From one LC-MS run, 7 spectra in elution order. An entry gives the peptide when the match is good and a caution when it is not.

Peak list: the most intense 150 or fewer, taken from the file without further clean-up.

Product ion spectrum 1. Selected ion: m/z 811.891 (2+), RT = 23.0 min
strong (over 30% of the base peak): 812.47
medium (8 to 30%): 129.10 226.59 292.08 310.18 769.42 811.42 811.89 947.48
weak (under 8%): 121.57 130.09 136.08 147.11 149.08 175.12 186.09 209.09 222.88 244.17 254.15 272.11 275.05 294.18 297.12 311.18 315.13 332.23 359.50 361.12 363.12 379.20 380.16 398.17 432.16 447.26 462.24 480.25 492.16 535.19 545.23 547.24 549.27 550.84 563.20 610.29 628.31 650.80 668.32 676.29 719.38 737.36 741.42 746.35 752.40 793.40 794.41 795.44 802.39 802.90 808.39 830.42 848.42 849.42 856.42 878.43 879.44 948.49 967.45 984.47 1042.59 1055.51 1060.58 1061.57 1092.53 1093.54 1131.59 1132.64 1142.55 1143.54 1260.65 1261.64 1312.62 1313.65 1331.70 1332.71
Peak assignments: 147.11 (y1), 332.23 (y3), 447.26 (y4), 719.38 (y7), 848.42 (y8), 947.48 (y9), 1060.58 (y10), 1131.59 (y11), 1260.65 (y12), 1331.70 (y13), 746.35 (y14^2), 292.08 (b2), 363.12 (b3), 492.16 (b4), 563.20 (b5), 676.29 (b6), 129.10 (y1-H2O), 130.09 (y1-NH3), 830.42 (y8-H2O), 737.36 (y14-H2O^2), 811.89 (precursor^2), 361.12 (internal C[+57.0215]AE), 432.16 (internal C[+57.0215]AEA), 849.42 (y8 isotope), 948.49 (y9 isotope), 1332.71 (y13 isotope)
Peptide candidates:
- MC[+57.0215]AEAIVEGSQN[+0.9840]GKK | very likely, 90%
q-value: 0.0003
Species: Arabidopsis thaliana
Observed mass: 1621.767 Da

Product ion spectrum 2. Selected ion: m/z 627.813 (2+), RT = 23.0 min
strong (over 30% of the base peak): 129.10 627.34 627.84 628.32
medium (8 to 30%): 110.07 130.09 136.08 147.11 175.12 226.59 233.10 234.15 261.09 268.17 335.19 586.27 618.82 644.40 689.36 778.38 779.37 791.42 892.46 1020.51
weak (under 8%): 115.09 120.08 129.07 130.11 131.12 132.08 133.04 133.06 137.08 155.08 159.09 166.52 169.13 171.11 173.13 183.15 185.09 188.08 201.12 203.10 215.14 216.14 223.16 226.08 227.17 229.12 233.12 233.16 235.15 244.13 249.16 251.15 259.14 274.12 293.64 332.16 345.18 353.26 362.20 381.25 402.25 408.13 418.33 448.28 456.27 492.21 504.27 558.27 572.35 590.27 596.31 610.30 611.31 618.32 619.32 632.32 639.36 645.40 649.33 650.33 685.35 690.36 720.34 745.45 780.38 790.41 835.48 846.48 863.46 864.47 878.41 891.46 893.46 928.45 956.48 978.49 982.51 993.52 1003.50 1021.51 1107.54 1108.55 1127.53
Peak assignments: 147.11 (y1), 234.15 (y2), 335.19 (y3), 448.28 (y4), 644.40 (y6), 745.45 (y7), 846.48 (y8), 993.52 (y9), 261.09 (b2), 408.13 (b3), 129.10 (y1-H2O), 130.09 (y1-NH3), 216.14 (y2-H2O), 956.48 (b9-CH4SO), 233.10 (a2), 130.11 (y1-H2O isotope), 235.15 (y2 isotope), 645.40 (y6 isotope)
Peptide candidates:
- MEM[+15.9949]TTPVITSK via the M+1 peak | near certain, 99%
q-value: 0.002
Observed mass: 1253.611 Da (M+1 peak)

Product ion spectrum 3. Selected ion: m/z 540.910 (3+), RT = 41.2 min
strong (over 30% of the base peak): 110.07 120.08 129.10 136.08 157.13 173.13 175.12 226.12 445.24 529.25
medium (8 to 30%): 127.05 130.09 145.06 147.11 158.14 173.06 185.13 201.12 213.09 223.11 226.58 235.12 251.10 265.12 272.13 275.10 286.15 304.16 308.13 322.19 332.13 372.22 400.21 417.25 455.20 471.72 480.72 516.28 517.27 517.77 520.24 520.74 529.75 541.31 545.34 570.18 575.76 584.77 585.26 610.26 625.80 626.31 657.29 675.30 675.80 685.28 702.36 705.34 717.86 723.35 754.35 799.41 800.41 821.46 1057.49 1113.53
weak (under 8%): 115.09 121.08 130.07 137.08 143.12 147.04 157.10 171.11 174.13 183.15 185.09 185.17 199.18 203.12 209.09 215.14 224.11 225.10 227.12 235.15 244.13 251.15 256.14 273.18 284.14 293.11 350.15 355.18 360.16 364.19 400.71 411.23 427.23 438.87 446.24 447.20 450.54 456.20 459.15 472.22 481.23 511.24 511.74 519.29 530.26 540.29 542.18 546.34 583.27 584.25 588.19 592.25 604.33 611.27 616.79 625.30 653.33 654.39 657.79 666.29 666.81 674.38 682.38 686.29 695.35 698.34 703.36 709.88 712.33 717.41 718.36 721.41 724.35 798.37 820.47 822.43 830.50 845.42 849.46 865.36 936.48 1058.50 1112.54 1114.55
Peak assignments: 175.12 (y1), 304.16 (y2), 417.25 (y3), 545.34 (y4), 273.18 (y4^2), 674.38 (y5), 821.46 (y6), 411.23 (y6^2), 480.72 (y7^2), 1057.49 (y8), 529.25 (y8^2), 675.30 (y10^2), 450.54 (y10^3), 173.06 (b2), 272.13 (b3), 286.15 (y2-H2O), 471.72 (y7-H2O^2), 520.24 (y8-H2O^2), 584.77 (y9-H2O^2), 666.29 (y10-H2O^2), 145.06 (a2), 244.13 (a3), 120.08 (imm F), 136.08 (imm Y), 121.08 (imm F isotope), 137.08 (imm Y isotope), 481.23 (y7^2 isotope), 520.74 (y8-H2O^2 isotope), 529.75 (y8^2 isotope), 530.26 (y8^2 2nd isotope), 546.34 (y4 isotope), 585.26 (y9-H2O^2 isotope), 675.80 (y10^2 isotope)
Peptide candidates:
- DGVYEPDFEKLER, carrying an aluminium ion in place of three protons (+23.958 Da) at an undetermined site | very likely, 90%
Observed mass: 1619.708 Da

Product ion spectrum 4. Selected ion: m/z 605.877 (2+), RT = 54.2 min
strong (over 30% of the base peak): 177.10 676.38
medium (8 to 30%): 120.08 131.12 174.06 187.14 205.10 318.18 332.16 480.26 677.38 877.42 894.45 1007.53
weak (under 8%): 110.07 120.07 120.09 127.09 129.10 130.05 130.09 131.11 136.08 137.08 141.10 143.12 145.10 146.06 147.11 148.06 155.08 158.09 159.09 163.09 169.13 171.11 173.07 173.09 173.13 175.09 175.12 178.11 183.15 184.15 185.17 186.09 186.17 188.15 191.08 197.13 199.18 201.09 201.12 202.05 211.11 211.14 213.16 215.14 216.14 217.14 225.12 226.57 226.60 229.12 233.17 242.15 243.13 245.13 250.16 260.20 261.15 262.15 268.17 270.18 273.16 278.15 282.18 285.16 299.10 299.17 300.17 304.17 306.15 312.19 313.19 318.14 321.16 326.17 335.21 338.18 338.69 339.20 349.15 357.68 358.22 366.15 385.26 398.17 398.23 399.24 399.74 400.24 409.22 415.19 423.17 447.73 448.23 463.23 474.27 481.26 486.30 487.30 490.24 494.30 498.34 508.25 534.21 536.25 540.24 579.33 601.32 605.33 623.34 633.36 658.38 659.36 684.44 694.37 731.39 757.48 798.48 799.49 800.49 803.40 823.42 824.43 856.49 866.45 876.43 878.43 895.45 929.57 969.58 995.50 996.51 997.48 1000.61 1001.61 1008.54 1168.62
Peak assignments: none
Peptide candidates: no peptide assigned
Observed mass: 1209.739 Da

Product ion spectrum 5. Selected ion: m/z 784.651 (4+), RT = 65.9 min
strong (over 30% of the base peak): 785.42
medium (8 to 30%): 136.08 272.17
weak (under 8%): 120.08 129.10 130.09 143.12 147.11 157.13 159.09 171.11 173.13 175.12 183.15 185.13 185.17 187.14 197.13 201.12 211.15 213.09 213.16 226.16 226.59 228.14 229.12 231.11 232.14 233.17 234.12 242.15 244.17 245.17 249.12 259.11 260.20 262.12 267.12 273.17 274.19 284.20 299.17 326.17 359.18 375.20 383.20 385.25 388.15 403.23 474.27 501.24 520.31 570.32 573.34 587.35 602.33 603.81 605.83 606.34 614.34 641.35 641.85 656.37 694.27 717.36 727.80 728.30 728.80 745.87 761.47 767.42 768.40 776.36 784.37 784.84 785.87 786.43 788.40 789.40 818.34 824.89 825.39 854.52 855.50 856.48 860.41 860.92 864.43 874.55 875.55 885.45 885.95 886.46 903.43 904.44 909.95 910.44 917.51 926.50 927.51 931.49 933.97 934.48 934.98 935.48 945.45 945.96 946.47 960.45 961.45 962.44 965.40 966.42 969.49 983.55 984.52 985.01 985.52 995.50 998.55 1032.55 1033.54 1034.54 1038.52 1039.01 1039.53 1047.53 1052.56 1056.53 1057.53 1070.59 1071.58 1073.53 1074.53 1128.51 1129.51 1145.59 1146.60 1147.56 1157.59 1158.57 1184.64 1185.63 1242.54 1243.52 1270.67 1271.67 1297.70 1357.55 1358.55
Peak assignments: 175.12 (y1), 776.36 (y5), 904.44 (y6), 745.87 (y11^2), 824.89 (y13^2), 860.41 (y14^2), 909.95 (y15^2), 945.45 (y16^2), 1038.52 (y18^2), 768.40 (y20^3), 262.12 (b2), 375.20 (b3), 234.12 (a2), 120.08 (imm F), 136.08 (imm Y), 159.09 (imm W), 825.39 (y13^2 isotope), 945.96 (y16^2 isotope), 946.47 (y16^2 2nd isotope), 1039.01 (y18^2 isotope)
Peptide candidates:
- FNLALESGNISVAVASATEINEKDHWYR via the M+1 peak | very likely, 85%
- anything else | long shot, 15%
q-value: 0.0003
Observed mass: 3134.575 Da (M+1 peak)

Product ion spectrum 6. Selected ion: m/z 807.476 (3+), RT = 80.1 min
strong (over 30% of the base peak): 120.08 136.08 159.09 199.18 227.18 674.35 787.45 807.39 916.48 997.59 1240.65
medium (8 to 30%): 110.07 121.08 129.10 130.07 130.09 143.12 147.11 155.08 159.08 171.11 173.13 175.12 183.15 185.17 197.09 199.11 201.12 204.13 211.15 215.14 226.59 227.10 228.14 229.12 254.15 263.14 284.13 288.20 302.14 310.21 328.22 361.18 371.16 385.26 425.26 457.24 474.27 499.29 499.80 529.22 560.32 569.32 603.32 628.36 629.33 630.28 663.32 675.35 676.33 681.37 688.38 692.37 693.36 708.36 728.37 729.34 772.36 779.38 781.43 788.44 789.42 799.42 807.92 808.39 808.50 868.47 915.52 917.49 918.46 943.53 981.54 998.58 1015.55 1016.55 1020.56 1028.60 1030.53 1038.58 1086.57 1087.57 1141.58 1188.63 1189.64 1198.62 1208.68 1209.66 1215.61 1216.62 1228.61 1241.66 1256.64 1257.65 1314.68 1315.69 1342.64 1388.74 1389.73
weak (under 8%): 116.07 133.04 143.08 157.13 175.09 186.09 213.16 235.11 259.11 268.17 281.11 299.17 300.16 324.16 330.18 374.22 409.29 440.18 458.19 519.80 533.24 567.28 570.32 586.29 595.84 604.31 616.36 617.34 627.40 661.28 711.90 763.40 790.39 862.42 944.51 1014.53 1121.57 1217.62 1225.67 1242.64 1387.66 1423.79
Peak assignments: 147.11 (y1), 204.13 (y2), 617.34 (y5), 688.38 (y6), 787.45 (y7), 997.59 (y9), 499.29 (y9^2), 143.08 (b2), 1038.58 (b10), 519.80 (b10^2), 569.32 (b11^2), 1208.68 (b12), 129.10 (y1-H2O), 130.09 (y1-NH3), 1020.56 (b10-H2O), 560.32 (b11-H2O^2), 595.84 (b12-H2O^2), 120.08 (imm F), 159.09 (imm W), 121.08 (imm F isotope), 499.80 (y9^2 isotope)
Peptide candidates:
- AASPIRFPPTVALTPIVANWIGK via the M+1 peak | very likely, 90%
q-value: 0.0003
Observed mass: 2419.406 Da (M+1 peak)

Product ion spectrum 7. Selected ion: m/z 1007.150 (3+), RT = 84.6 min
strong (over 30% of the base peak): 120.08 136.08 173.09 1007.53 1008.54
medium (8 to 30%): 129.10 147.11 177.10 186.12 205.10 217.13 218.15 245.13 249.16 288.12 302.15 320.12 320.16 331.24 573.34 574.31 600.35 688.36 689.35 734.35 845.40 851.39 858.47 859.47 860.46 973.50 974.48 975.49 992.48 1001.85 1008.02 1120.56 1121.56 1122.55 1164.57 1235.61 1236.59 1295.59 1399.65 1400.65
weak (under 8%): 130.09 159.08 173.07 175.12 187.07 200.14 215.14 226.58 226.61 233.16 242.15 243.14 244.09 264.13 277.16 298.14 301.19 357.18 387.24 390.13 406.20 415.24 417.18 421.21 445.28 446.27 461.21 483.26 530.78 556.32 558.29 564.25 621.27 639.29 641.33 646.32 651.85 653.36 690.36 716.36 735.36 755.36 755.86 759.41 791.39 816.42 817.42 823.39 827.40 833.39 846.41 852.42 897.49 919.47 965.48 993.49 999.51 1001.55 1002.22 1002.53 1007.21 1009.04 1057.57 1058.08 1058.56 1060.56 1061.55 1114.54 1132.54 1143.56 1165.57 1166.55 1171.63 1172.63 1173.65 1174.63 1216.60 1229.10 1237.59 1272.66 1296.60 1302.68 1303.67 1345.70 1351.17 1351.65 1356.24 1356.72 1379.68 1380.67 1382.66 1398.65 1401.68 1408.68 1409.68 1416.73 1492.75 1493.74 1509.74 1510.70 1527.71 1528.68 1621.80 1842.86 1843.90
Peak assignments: 147.11 (y1), 218.15 (y2), 331.24 (y3), 445.28 (y4), 573.34 (y5), 688.36 (y6), 858.47 (y8), 973.50 (y9), 1120.56 (y10), 1235.61 (y11), 1398.65 (y12), 1527.71 (y13), 1143.56 (y20^2), 205.10 (b2), 320.12 (b3), 417.18 (b4), 564.25 (b5), 621.27 (b6), 734.35 (b7), 791.39 (b8), 919.47 (b9), 1216.60 (b12), 1379.68 (b13), 1492.75 (b14), 1621.80 (b15), 1166.55 (b21^2), 1401.68 (b25^2), 129.10 (y1-H2O), 130.09 (y1-NH3), 200.14 (y2-H2O), 556.32 (y5-NH3), 1380.67 (y12-H2O), 1510.70 (y13-NH3), 755.36 (y13-H2O^2), 1399.65 (y25-NH3^2), 716.36 (b7-H2O), 999.51 (b10-NH3), 177.10 (a2), 298.14 (internal PAE), 302.15 (internal PFG), 357.18 (internal LDQ), 406.20 (internal EYL), 415.24 (internal PFGL), 461.21 (internal PAEY), 120.08 (imm F), 136.08 (imm Y), 735.36 (b7 isotope), 755.86 (y13-H2O^2 isotope)
Peptide candidates:
- GFDPFGLGKPAEYLQ[+0.9840]YDFDGLDQNLAK | very likely, 85%
- GFDPFGLGKPAEYLQYDFDGLDQN[+0.9840]LAK | long shot, 10%
Same sequence; the site is what is uncertain.
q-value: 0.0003
Observed mass: 3018.428 Da

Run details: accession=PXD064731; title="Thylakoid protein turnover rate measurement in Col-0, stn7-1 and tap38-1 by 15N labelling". Sample origin: Arabidopsis thaliana. The sample: strain: Col-0; genotype: wild type; treatment: 15N metabolic labelling. Proteins were subjected to digestion with trypsin. Mass spectrometer Orbitrap Exploris 240, fragmentation HCD.